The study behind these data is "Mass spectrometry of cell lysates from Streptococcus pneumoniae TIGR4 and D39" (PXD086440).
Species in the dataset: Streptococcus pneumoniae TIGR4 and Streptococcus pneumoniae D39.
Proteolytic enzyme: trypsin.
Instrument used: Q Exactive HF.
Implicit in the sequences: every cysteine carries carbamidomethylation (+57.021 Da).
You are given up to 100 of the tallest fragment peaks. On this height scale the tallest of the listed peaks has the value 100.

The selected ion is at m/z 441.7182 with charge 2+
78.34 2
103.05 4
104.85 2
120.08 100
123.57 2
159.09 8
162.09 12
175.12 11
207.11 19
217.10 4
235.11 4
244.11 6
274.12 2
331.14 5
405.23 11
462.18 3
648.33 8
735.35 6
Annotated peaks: 175.12 y(1)+; 405.23 y(3)+; 648.33 y(5)+; 735.35 y(6)+; 235.11 b(2)+; 217.10 b(2)-H2O+; 274.12 b(3)-H2O+; 207.11 a(2)+; 244.11 int(GW); 331.14 int(SGW); 462.18 int(SGWM); 120.08 Imm-F; 159.09 Imm-W
ID: FSGWMVR (confidence 0.98)
Chemical formula: C41H59N11O9S
Calculated monoisotopic mass: 881.4218 Da
Share of listed intensity explained: 89%
Cleavages seen: 4 of 6
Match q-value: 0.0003
Protein: tRNA uridine(34) hydroxylase (trhO, Q04MY5)
Location: 193-199
Species: Streptococcus pneumoniae
Order not shown by the fragments: G3-W4, M5-V6